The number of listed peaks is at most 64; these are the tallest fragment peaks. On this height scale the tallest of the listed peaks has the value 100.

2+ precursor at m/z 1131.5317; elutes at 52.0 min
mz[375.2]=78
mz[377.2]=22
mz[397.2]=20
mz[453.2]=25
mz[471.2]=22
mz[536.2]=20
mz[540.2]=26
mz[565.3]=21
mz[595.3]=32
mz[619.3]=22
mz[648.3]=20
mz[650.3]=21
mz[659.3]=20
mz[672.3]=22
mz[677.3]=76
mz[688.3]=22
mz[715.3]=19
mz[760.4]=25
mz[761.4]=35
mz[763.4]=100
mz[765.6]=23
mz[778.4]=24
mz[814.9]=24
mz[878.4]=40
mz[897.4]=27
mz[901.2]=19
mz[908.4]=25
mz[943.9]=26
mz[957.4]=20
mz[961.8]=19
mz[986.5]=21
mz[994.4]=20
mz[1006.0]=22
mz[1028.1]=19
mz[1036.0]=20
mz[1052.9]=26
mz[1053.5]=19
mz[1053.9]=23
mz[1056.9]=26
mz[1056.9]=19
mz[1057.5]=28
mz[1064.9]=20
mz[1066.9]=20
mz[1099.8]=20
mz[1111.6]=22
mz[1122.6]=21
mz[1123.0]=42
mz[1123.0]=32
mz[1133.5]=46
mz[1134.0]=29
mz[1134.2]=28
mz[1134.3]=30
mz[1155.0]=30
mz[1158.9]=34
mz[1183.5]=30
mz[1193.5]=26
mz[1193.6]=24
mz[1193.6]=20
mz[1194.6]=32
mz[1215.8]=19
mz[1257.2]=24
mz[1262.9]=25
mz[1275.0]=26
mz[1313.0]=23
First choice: FDTSLLTSGFSLDDPAGYAER, low, 50%; or something unlisted, low, 50%
Matched peaks:
375.2 y3
536.2 a5
595.3 y5
648.3 y6-H2O
659.3 b6-H2O
677.3 b6
760.4 b7-H2O
763.4 y7
778.4 b7
878.4 y8
1122.6 precursor-H2O 2+
1193.5 y11

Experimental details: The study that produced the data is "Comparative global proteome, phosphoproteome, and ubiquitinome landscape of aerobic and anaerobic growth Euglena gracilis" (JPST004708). Sample organism: Euglena gracilis. Sample conditions: strain: NIES-48; material: cells; treatment: aerobic; medium: nitrogen-free modified Cramer-Myers medium pH 3.5; extract: K-epsilon-GG ubiquitin remnant peptide enrichment; method: timsTOF HT, 60 min gradient, DDA. The protease used was trypsin. Low-resolution MS/MS; allow 0.5 m/z on fragment masses.